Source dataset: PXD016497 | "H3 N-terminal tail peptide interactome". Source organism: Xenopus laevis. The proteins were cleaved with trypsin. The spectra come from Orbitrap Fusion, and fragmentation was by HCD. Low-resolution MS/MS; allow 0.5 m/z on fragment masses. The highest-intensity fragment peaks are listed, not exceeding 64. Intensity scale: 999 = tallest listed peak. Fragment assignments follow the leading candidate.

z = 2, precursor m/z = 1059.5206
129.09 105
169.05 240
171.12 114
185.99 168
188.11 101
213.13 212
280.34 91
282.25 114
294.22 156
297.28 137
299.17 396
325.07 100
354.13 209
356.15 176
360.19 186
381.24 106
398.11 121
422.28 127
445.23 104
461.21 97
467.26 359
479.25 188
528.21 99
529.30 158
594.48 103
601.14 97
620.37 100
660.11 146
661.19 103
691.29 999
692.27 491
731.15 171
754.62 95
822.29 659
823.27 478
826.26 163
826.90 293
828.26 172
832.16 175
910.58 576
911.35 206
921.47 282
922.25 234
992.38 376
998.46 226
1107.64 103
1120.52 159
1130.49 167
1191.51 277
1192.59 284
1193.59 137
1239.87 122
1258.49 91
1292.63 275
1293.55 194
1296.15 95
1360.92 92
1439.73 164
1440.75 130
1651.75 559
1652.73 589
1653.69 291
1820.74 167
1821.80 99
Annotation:
- y2, 294.22
- y3, 422.28
- y4, 479.25
- y6, 691.29
- y7, 822.29
- y8, 921.47
- y9, 992.38
- y10, 1120.52
- y11, 1191.51
- y12, 1292.63
- y13, 1439.73
- y15, 1651.75
- y17++, 910.58
- b2, 171.12
- b3, 299.17
- b5, 467.26
- b10, 998.46
- y1-H2O, 129.09
- y4-H2O, 461.21
- b3-NH3, 282.25
- b8 or y15++, 826.26
- y6 isotope, 692.27
- y12 isotope, 1293.55
- y13 isotope, 1440.75
- y15 isotope, 1652.73
Sequences that fit:
1. IGQPAPDFTAQAVMPDGQFK, probability 99%
Chemical formula: C95H144N24O29S
Calculated monoisotopic mass: 2117.0252 Da
Precursor mass error: +0.7 ppm
Share of listed intensity explained: 56%
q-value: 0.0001
Order not fixed by the main ion series: I1-G2, P4-A5, P6-D7, P15-D16, F19-K20